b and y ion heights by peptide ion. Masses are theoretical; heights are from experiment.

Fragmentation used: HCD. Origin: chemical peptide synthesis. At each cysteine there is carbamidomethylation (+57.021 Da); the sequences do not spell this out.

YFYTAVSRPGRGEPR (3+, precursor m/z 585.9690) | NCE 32
175.119 (20) y1
272.172 (100) y2
311.139 (38) b2
384.709 (6) y7²⁺
458.236 (8) y4
474.202 (4) b3
506.276 (6) y9²⁺
555.810 (12) y10²⁺
591.329 (24) y11²⁺
614.337 (5) y5
641.852 (44) y12²⁺
649.836 (4) b11²⁺
678.346 (9) b12²⁺
723.384 (87) y13²⁺
742.868 (79) b13²⁺
791.394 (2) b14²⁺
796.918 (25) y14²⁺
988.489 (2) b8

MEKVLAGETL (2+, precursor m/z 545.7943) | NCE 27
132.102 (32) y1
233.150 (100) y2
261.090 (23) b2
362.192 (3) y3
389.185 (8) b3
419.214 (4) y4
429.723 (19) b8²⁺
480.247 (37) b9²⁺
488.254 (21) b4
490.251 (16) y5
601.338 (36) b5
603.335 (7) y6
672.375 (36) b6
702.403 (6) y7
729.396 (10) b7
830.498 (34) y8
858.439 (78) b8
959.487 (48) b9

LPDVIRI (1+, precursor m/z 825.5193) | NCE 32
288.203 (3) y2
326.171 (10) b3
401.287 (3) y3
425.239 (20) b4
500.355 (58) y4
538.324 (6) b5
615.382 (18) y5
694.425 (14) b6
712.435 (100) y6

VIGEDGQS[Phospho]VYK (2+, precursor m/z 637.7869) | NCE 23
147.113 (4) y1
213.160 (39) b2
270.181 (5) b3
310.176 (6) y2
399.224 (5) b4
514.251 (3) b5
531.711 (8) y9²⁺
576.243 (2) y4
761.323 (8) y6
876.350 (15) y7
1005.392 (3) y8
1062.414 (100) y9
1175.498 (3) y10

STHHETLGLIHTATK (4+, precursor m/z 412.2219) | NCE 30
147.113 (45) y1
189.087 (22) b2
232.106 (11) b4²⁺
248.160 (41) y2
279.156 (48) y5²⁺
296.627 (22) b5²⁺
319.198 (31) y3
326.146 (24) b3
335.698 (30) y6²⁺
347.151 (34) b6²⁺
392.240 (10) y7²⁺
403.693 (9) b7²⁺
409.547 (6) b11³⁺
420.245 (94) y4
420.751 (72) y8²⁺
432.204 (31) b8²⁺
440.914 (17) y12³⁺
443.230 (8) b12³⁺
463.205 (31) b4
477.293 (23) y9²⁺
486.600 (32) y13³⁺
488.746 (20) b9²⁺
520.283 (12) y14³⁺
545.288 (2) b10²⁺
557.304 (100) y5
592.247 (21) b5
592.338 (3) y11²⁺
613.817 (3) b11²⁺
660.867 (16) y12²⁺
670.388 (51) y6
693.295 (23) b6
783.472 (9) y7
806.379 (2) b7
840.494 (41) y8
863.401 (41) b8
953.578 (2) y9
976.485 (22) b9
1054.625 (3) y10
1089.569 (3) b10

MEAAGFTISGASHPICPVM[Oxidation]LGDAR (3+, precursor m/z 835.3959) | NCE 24
175.119 (5) y1
246.156 (14) y2
261.090 (56) b2
332.127 (59) b3
403.165 (16) b4
460.186 (5) b5
607.254 (9) b6
622.810 (7) y11²⁺
691.339 (5) y12²⁺
708.302 (4) b7
734.855 (4) y13²⁺
770.374 (6) y14²⁺
798.885 (26) y15²⁺
821.386 (4) b8
842.401 (63) y16²⁺
874.445 (9) y8
898.943 (46) y17²⁺
908.418 (3) b9
949.467 (80) y18²⁺
1023.001 (28) y19²⁺
1034.476 (6) y9
1051.511 (100) y20²⁺
1087.030 (47) y21²⁺
1122.549 (69) y22²⁺
1147.560 (4) y10
1187.070 (10) y23²⁺
1244.613 (24) y11
1260.568 (3) b13